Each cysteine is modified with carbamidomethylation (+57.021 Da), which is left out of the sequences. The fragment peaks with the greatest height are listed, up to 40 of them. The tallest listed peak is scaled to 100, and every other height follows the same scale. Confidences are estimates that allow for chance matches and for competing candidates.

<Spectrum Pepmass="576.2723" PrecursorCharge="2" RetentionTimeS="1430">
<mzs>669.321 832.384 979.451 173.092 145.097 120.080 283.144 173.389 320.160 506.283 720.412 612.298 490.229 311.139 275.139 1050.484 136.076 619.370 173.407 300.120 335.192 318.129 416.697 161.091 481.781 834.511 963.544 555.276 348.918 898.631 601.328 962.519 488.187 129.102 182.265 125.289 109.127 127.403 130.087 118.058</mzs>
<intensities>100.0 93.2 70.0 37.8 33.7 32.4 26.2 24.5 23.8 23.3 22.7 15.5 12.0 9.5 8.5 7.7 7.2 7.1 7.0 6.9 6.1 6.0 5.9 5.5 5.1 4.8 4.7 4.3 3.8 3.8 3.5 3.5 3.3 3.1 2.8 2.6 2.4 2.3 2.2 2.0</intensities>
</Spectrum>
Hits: not identified

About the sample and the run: Taxonomy: Ferrimicrobium acidiphilum DSM 19497. The digestion used trypsin. The measurements used Orbitrap Fusion as the mass spectrometer and HCD for fragmentation.